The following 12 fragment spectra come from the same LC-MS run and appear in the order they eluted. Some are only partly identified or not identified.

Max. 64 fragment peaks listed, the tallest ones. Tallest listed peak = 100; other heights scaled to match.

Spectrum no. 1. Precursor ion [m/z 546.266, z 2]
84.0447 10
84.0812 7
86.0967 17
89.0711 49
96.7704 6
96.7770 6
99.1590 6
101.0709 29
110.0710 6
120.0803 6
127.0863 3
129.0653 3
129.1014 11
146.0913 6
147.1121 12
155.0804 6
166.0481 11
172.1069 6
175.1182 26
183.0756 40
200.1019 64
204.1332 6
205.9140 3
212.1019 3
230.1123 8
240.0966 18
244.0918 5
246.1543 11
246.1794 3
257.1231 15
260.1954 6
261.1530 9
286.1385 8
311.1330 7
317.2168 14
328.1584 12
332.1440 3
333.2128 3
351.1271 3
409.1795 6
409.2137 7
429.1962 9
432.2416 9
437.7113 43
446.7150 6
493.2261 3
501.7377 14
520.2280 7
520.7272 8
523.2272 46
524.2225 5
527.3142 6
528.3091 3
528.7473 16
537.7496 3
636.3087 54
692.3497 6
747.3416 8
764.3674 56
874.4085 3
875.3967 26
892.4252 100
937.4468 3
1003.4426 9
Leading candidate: AQQQLNM(+31.99)AR (good, 90%)
Calculated mass: 1090.5189 Da
Bond coverage: 7 of 8
Matched peaks:
| m/z | ion |
|---|---|
| 175.1182 | y1+ |
| 246.1543 | y2+ |
| 409.1795 | y3+ |
| 523.2272 | y4+ |
| 636.3087 | y5+ |
| 764.3674 | y6+ |
| 892.4252 | y7+ |
| 446.7150 | y7++ |
| 200.1019 | b2+ |
| 328.1584 | b3+ |
| 747.3416 | y6-NH3+ |
| 875.3967 | y7-NH3+ |
| 183.0756 | b2-NH3+ |
| 311.1330 | b3-NH3+ |
| 172.1069 | a2+ |
| 537.7496 | precursor-NH3++ |
| 257.1231 | internal QQ |
| 84.0447 | imm Q-NH3 |
| 86.0967 | imm L/I |
| 101.0709 | imm Q |

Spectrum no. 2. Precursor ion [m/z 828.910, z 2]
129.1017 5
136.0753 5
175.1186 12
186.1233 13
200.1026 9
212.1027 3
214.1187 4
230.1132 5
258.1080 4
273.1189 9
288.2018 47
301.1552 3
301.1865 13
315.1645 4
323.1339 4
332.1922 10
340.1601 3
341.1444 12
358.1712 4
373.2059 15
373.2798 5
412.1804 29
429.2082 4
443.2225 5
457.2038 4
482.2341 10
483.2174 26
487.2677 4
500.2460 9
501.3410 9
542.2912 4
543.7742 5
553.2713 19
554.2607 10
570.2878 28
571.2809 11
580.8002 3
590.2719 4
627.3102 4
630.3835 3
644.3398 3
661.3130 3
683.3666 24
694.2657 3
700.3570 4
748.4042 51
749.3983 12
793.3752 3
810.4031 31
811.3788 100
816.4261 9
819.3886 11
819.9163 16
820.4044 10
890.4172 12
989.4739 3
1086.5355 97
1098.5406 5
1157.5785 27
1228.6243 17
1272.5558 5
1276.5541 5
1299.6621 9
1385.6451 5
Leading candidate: QTQAAAPVAASAEEQK(+57.02) (tentative, 60%); or none of these (tentative, 40%)
Matched peaks:
| m/z | ion |
|---|---|
| 332.1922 | y2+ |
| 590.2719 | y4+ |
| 661.3130 | y5+ |
| 819.3886 | y7+ |
| 890.4172 | y8+ |
| 1086.5355 | y10+ |
| 543.7742 | y10++ |
| 1157.5785 | y11+ |
| 1228.6243 | y12+ |
| 1299.6621 | y13+ |
| 230.1132 | b2+ |
| 358.1712 | b3+ |
| 429.2082 | b4+ |
| 500.2460 | b5+ |
| 571.2809 | b6+ |
| 186.1233 | y1-H2O+ |
| 315.1645 | y2-NH3+ |
| 443.2225 | y3-H2O+ |
| 570.2878 | y11-H2O++ |
| 212.1027 | b2-H2O+ |
| 340.1601 | b3-H2O+ |
| 341.1444 | b3-NH3+ |
| 412.1804 | b4-NH3+ |
| 482.2341 | b5-H2O+ |
| 483.2174 | b5-NH3+ |
| 553.2713 | b6-H2O+ |
| 554.2607 | b6-NH3+ |
| 749.3983 | b8-H2O+ |
| 819.9163 | precursor-H2O++ |
| 820.4044 | precursor-NH3++ |
| 200.1026 | internal QA |
| 214.1187 | internal AAA |
| 258.1080 | internal EQ |

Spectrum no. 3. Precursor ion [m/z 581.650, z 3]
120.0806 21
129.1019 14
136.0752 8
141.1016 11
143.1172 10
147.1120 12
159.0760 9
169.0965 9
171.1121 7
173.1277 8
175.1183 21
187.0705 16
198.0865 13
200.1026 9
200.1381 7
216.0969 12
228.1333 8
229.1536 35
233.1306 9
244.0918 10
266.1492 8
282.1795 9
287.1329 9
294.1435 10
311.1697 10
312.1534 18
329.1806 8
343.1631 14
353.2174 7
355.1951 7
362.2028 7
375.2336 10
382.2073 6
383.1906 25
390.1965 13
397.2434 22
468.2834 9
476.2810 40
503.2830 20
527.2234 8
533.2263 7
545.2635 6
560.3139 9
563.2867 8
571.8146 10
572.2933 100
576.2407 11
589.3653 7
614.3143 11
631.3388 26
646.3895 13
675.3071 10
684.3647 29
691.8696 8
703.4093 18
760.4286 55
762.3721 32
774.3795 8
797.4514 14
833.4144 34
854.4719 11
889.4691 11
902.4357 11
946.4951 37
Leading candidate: K(+57.02)LEQAGLGEGGGITTVR (speculative, 20%); or (+57.02)-KLEQAGLGEGGGITTVR (speculative, 20%); or KLE(+57.02)QAGLGEGGGITTVR (speculative, 10%); or none of these (tentative, 50%)
The peaks do not settle the modification site.
Matched peaks under the best match:
| m/z | ion |
|---|---|
| 175.1183 | y1+ |
| 375.2336 | y3+ |
| 476.2810 | y4+ |
| 589.3653 | y5+ |
| 646.3895 | y6+ |
| 703.4093 | y7+ |
| 760.4286 | y8+ |
| 889.4691 | y9+ |
| 946.4951 | y10+ |
| 684.3647 | b6+ |
| 797.4514 | b7+ |
| 854.4719 | b8+ |
| 282.1795 | b2-NH3+ |
| 141.1016 | b2-H2O++ |
| 228.1333 | internal GLG |
| 244.0918 | internal GEG |
| 329.1806 | internal GGIT |

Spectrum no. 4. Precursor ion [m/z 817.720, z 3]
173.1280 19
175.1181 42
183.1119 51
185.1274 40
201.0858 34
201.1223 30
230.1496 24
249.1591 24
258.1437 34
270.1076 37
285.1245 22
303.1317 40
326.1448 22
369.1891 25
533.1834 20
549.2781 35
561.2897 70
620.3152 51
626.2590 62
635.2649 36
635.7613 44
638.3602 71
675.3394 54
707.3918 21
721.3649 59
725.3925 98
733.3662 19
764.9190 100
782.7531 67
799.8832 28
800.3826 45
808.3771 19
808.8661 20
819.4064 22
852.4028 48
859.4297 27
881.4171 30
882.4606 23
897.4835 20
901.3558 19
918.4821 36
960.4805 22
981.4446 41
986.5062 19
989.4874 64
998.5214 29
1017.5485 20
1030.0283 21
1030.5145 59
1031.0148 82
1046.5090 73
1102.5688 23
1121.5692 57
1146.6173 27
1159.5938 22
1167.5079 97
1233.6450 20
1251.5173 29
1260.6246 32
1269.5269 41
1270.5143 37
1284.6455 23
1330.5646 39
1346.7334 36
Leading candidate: no confident match

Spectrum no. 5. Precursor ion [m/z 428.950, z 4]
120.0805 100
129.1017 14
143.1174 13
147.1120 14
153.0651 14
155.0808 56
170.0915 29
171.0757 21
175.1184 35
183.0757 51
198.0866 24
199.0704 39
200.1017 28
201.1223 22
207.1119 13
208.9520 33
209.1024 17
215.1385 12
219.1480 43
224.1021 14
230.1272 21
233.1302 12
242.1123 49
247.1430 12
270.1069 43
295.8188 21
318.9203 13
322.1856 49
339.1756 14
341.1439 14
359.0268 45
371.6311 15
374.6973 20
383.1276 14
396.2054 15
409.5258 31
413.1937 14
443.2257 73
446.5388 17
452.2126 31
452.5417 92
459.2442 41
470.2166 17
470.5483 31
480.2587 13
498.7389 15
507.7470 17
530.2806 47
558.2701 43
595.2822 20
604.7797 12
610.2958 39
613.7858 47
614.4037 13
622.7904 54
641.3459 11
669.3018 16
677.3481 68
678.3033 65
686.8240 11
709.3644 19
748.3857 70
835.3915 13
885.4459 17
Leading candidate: D(-18.01)TAAQETEHAFAHFR (tentative, 50%); or DT(-18.01)AAQETEHAFAHFR (speculative, 25%); or DTAAQE(-18.01)TEHAFAHFR (speculative, 5%); or none of these (speculative, 20%)
The peaks do not settle the modification site.
Matched peaks under the best match:
| m/z | ion |
|---|---|
| 175.1184 | y1+ |
| 322.1856 | y2+ |
| 459.2442 | y3+ |
| 230.1272 | y3++ |
| 530.2806 | y4+ |
| 677.3481 | y5+ |
| 339.1756 | y5++ |
| 748.3857 | y6+ |
| 374.6973 | y6++ |
| 885.4459 | y7+ |
| 443.2257 | y7++ |
| 295.8188 | y7+++ |
| 507.7470 | y8++ |
| 558.2701 | y9++ |
| 622.7904 | y10++ |
| 686.8240 | y11++ |
| 199.0704 | b2+ |
| 270.1069 | b3+ |
| 341.1439 | b4+ |
| 498.7389 | y8-H2O++ |
| 613.7858 | y10-H2O++ |
| 678.3033 | y11-NH3++ |
| 171.0757 | a2+ |
| 242.1123 | a3+ |
| 200.1017 | internal AQ |
| 209.1024 | internal HA |
| 120.0805 | imm F |

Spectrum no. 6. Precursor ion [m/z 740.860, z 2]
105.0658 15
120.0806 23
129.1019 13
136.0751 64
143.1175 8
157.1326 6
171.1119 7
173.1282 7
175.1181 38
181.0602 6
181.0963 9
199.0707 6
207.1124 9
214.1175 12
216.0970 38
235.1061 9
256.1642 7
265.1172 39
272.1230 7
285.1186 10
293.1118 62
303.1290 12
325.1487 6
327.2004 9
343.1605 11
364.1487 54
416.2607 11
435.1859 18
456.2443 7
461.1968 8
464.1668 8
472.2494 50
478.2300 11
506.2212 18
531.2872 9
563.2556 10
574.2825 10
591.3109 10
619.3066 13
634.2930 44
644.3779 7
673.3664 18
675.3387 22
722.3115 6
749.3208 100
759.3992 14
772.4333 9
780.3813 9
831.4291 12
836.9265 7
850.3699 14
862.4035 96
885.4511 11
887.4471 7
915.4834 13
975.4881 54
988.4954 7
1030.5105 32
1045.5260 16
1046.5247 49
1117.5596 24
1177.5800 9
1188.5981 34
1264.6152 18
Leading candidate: YEAAALLN(+0.98)AC(+57.02)LDR (firm, 99%)
Calculated mass: 1479.7028 Da
Bond coverage: 9 of 12
Matched peaks:
| m/z | ion |
|---|---|
| 175.1181 | y1+ |
| 563.2556 | y4+ |
| 634.2930 | y5+ |
| 749.3208 | y6+ |
| 862.4035 | y7+ |
| 975.4881 | y8+ |
| 1046.5247 | y9+ |
| 1117.5596 | y10+ |
| 1188.5981 | y11+ |
| 293.1118 | b2+ |
| 364.1487 | b3+ |
| 435.1859 | b4+ |
| 506.2212 | b5+ |
| 619.3066 | b6+ |
| 265.1172 | a2+ |
| 478.2300 | a5+ |
| 591.3109 | a6+ |
| 214.1175 | internal AAA |
| 256.1642 | internal AAL |
| 272.1230 | internal EAA |
| 327.2004 | internal AAAL |
| 343.1605 | internal EAAA |
| 136.0751 | imm Y |

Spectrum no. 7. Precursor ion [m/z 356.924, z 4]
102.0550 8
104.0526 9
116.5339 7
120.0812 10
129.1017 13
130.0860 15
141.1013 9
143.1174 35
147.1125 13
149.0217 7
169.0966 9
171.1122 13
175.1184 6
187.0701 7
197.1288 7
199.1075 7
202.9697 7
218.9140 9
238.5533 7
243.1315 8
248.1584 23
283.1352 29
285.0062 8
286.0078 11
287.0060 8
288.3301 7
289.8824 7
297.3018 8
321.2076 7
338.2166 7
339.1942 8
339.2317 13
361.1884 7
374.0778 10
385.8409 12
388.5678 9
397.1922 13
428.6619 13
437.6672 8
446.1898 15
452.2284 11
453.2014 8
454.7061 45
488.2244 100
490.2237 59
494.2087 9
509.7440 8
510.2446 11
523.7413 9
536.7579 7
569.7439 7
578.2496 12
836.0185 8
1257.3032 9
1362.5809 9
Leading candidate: GLVPAIEAADAMTK + a calcium ion in place of two protons (+37.947 Da) (site open) (good, 90%)
Matched peaks:
| m/z | ion |
|---|---|
| 147.1125 | y1+ |
| 248.1584 | y2+ |
| 283.1352 | y5++ |
| 437.6672 | y8++ |
| 494.2087 | y9++ |
| 578.2496 | y11++ |
| 171.1122 | b2+ |
| 129.1017 | y1-H2O+ |
| 130.0860 | y1-NH3+ |
| 361.1884 | y3-H2O+ |
| 428.6619 | y8-H2O++ |
| 569.7439 | y11-NH3++ |
| 143.1174 | a2+ |
| 104.0526 | imm M |

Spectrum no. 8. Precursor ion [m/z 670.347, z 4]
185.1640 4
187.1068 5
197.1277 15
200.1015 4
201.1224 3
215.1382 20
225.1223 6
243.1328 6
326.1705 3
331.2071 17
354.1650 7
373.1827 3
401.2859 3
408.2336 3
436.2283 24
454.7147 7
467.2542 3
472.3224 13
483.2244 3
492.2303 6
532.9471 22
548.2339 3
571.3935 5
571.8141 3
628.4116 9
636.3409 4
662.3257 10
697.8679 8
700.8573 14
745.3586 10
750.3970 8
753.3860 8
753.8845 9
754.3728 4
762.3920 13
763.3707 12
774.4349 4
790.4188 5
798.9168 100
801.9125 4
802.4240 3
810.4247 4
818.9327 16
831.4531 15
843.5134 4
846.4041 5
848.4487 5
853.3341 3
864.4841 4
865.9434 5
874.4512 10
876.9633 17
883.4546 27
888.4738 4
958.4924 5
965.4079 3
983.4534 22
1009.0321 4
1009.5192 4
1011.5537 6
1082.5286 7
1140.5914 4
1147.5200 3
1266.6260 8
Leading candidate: HGGAIPETYGVPVEEIQEGIRN(+0.98)GVR (good, 90%)
Calculated mass: 2677.3460 Da
Bond coverage: 11 of 24
Matched peaks:
| m/z | ion |
|---|---|
| 331.2071 | y3+ |
| 571.8141 | y10++ |
| 636.3409 | y11++ |
| 700.8573 | y12++ |
| 750.3970 | y13++ |
| 798.9168 | y14++ |
| 532.9471 | y14+++ |
| 848.4487 | y15++ |
| 876.9633 | y16++ |
| 958.4924 | y17++ |
| 436.2283 | b5+ |
| 662.3257 | b7+ |
| 763.3707 | b8+ |
| 983.4534 | b10+ |
| 492.2303 | b10++ |
| 1082.5286 | b11+ |
| 745.3586 | b8-H2O+ |
| 373.1827 | b8-H2O++ |
| 454.7147 | b9-H2O++ |
| 483.2244 | b10-H2O++ |
| 408.2336 | a5+ |
| 197.1277 | internal VP |
| 215.1382 | internal EI-CO |
| 225.1223 | internal EI-H2O |
| 243.1328 | internal EI |
| 326.1705 | internal PVE |
| 548.2339 | internal PETYG |

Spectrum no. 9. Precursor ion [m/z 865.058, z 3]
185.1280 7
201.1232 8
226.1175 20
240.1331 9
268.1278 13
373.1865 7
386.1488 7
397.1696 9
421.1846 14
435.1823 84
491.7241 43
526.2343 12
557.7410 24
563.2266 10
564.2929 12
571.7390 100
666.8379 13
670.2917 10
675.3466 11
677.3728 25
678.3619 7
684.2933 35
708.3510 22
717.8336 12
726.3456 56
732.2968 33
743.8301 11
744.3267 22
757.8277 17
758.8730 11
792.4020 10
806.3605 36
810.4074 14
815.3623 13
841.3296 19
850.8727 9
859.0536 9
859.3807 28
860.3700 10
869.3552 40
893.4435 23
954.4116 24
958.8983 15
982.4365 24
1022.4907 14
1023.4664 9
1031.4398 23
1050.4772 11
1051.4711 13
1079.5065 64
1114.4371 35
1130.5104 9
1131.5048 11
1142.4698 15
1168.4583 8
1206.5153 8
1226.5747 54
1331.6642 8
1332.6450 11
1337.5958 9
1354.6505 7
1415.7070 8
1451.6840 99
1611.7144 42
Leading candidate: M(+15.99)PD(-18.01)YINHIC(+57.02)PQFGETDINFQR (fair, 80%); or none of these (speculative, 20%)
Matched peaks:
| m/z | ion |
|---|---|
| 677.3728 | y5+ |
| 792.4020 | y6+ |
| 893.4435 | y7+ |
| 1022.4907 | y8+ |
| 1079.5065 | y9+ |
| 1226.5747 | y10+ |
| 1451.6840 | y12+ |
| 726.3456 | y12++ |
| 1611.7144 | y13+ |
| 806.3605 | y13++ |
| 732.2968 | b6+ |
| 869.3552 | b7+ |
| 435.1823 | b7++ |
| 982.4365 | b8+ |
| 491.7241 | b8++ |
| 1142.4698 | b9+ |
| 571.7390 | b9++ |
| 684.2933 | b11++ |
| 757.8277 | b12++ |
| 958.8983 | b16++ |
| 1337.5958 | y11-NH3+ |
| 717.8336 | y12-NH3++ |
| 563.2266 | b9-NH3++ |
| 859.0536 | precursor-H2O+++ |
| 859.3807 | precursor-NH3+++ |
| 226.1175 | internal PQ |
| 373.1865 | internal PQF |
| 386.1488 | internal C(+57.02)PQ |

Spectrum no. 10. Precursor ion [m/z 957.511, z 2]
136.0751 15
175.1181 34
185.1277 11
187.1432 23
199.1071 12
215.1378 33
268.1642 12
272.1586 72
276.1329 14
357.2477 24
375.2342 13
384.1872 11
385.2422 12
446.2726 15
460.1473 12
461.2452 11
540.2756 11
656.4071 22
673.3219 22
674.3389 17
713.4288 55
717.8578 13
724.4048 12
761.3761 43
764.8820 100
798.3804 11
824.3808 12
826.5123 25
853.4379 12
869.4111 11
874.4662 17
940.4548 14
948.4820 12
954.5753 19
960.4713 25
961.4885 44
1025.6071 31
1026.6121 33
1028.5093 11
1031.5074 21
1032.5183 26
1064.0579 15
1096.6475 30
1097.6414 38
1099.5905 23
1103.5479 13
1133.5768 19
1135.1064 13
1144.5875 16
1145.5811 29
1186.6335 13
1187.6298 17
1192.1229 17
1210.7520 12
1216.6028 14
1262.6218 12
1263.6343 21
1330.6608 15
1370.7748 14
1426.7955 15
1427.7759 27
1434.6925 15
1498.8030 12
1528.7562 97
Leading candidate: ATIEAGC(+57.02)LAAQLGPIASIR picked at isotope +2 (fair, 70%); or ATIEAGC(+57.02)LAAQ(+0.98)LGPIASIR picked at isotope +1 (speculative, 15%)
The extra dalton could be deamidation or an isotope peak.
Matched peaks under the best match:
| m/z | ion |
|---|---|
| 175.1181 | y1+ |
| 375.2342 | y3+ |
| 446.2726 | y4+ |
| 656.4071 | y6+ |
| 713.4288 | y7+ |
| 826.5123 | y8+ |
| 954.5753 | y9+ |
| 1025.6071 | y10+ |
| 1096.6475 | y11+ |
| 268.1642 | b3-H2O+ |
| 798.3804 | b8-H2O+ |
| 869.4111 | b9-H2O+ |
| 940.4548 | b10-H2O+ |
| 272.1586 | internal IAS |
| 385.2422 | internal IASI |
| 1026.6121 | y10+ M+1 |
| 1097.6414 | y11+ M+1 |

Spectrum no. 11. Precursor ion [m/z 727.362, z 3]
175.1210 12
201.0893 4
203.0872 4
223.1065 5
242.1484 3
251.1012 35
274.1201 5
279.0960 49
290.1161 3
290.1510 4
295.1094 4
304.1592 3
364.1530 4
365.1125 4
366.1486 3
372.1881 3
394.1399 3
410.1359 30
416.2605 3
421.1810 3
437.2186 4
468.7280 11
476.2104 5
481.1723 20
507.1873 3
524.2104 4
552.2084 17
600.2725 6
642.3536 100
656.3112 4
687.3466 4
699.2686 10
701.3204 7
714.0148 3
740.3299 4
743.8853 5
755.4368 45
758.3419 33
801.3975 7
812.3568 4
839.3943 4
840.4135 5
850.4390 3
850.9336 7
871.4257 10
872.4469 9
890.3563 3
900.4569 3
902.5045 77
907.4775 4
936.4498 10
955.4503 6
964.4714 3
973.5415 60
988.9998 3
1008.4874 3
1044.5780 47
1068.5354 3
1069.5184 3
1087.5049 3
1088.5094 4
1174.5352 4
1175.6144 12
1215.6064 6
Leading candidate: YSGAGADELVFLDIAASHEGR picked at isotope +2 (tentative, 60%); or none of these (tentative, 40%)
Matched peaks:
| m/z | ion |
|---|---|
| 175.1210 | y1+ |
| 656.3112 | y6+ |
| 840.4135 | y8+ |
| 955.4503 | y9+ |
| 1068.5354 | y10+ |
| 1215.6064 | y11+ |
| 900.4569 | y17++ |
| 964.4714 | y19++ |
| 251.1012 | b2+ |
| 290.1161 | b3-H2O+ |
| 223.1065 | a2+ |

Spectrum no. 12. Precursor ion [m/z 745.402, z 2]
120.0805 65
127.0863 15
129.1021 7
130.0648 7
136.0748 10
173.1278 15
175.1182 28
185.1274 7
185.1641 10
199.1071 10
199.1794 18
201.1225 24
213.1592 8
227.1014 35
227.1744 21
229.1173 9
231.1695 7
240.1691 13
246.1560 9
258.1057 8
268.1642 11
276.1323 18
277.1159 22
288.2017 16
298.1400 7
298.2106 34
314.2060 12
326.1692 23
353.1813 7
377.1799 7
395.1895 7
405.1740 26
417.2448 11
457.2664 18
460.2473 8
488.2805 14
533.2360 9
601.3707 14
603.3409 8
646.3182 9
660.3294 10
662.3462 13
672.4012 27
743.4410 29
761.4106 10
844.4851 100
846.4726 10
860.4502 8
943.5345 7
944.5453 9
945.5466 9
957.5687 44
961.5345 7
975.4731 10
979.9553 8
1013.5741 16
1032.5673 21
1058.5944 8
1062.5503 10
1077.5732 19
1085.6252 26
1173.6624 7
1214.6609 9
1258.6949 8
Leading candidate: EFQQLLSLDQLR (firm, 98%)
Calculated mass: 1488.7936 Da
Bond coverage: 6 of 11
Peptide ends: one end was not made by the enzyme
Matched peaks:
| m/z | ion |
|---|---|
| 175.1182 | y1+ |
| 288.2017 | y2+ |
| 844.4851 | y7+ |
| 957.5687 | y8+ |
| 1085.6252 | y9+ |
| 277.1159 | b2+ |
| 405.1740 | b3+ |
| 533.2360 | b4+ |
| 646.3182 | b5+ |
| 377.1799 | a3+ |
| 314.2060 | internal LLS |
| 120.0805 | imm F |

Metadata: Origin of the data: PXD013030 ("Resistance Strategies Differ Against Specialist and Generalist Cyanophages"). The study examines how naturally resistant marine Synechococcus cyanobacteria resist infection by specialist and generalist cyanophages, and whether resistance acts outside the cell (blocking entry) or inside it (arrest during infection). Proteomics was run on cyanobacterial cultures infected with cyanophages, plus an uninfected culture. Sample details: organism: Synechococcus; treatment: cyanophage infection. Peptides were generated by digestion with trypsin. Fragmentation: HCD; instrument: Q Exactive.